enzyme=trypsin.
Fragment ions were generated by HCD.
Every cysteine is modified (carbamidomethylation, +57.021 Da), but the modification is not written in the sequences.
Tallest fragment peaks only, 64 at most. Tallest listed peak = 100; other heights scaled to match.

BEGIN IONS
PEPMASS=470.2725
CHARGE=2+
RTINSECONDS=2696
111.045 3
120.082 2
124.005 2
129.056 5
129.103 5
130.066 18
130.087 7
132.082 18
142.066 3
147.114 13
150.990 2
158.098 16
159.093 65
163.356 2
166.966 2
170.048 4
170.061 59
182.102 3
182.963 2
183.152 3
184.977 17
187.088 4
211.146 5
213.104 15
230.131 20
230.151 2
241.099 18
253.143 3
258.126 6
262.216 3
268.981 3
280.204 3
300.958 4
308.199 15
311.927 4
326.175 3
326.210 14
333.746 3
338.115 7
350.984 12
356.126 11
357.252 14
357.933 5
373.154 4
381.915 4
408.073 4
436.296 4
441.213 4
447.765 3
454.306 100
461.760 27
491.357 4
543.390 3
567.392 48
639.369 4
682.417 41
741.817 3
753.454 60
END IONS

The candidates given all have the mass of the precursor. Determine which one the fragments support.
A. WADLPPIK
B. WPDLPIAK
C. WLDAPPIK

WADLPPIK, labeled A.

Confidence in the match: 99%
Fragment matches: y1-H2O = 129.103; y1-NH3 = 130.087; y1 = 147.114; W immonium = 159.093; LP-CO internal = 183.152; LP internal = 211.146; a2 = 230.131; b2 = 258.126; LPP internal = 308.199; DLP internal = 326.175; y3 = 357.252; b3 = 373.154; y4-H2O = 436.296; y4 = 454.306; precursor-NH3 2+ = 461.760; y5 = 567.392; y6 = 682.417; y7 = 753.454